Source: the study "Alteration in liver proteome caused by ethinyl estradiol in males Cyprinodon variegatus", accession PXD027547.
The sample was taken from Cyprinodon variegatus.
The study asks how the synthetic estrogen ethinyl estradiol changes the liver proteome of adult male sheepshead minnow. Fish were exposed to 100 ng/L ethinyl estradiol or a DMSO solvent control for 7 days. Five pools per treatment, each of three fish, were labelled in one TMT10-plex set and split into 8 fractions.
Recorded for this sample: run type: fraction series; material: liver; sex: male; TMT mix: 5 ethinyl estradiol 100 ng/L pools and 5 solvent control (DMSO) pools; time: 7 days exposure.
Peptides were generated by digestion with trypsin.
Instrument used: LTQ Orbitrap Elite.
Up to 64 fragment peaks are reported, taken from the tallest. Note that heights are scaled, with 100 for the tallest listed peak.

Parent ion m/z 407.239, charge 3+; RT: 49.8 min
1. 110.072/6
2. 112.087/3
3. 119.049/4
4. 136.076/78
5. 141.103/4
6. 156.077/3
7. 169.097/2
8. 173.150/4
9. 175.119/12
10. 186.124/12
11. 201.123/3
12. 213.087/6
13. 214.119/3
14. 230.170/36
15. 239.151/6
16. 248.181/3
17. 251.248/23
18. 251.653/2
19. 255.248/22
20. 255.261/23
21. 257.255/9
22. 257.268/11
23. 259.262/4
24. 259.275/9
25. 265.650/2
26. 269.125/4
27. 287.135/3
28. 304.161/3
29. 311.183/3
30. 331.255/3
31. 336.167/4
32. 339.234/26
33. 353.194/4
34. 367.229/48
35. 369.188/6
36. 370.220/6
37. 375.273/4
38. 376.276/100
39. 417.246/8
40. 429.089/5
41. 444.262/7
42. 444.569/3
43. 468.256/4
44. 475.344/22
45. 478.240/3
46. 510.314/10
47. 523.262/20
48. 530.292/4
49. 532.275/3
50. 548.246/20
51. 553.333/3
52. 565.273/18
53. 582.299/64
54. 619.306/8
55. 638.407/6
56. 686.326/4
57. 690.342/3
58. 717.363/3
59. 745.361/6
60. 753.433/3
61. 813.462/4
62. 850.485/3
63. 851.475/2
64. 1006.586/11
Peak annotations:
112.087 immonium R-NH3
136.076 immonium Y
186.124 a2
213.087 internal PD
214.119 b2
230.170 whole tag
353.194 b3-NH3
369.188 internal RPD
370.220 b3
376.276 y1
468.256 internal VRPD
475.344 y2
553.333 y7 2+
565.273 b5-NH3
582.299 b5
638.407 y3
717.363 a6
745.361 b6
753.433 y4
850.485 y5
1006.586 y6
Peptide call: NVRPDYVK[TMT6plex]
How sure: 99%
Monoisotopic mass: 1218.6924 Da
Share of listed intensity explained: 53%
From protein: Superoxide dismutase (A0A3Q2DLC5)
Protein's organism: Cyprinodon variegatus
Precursor neutral mass: 1218.695 Da
Residues whose order the peaks leave open: none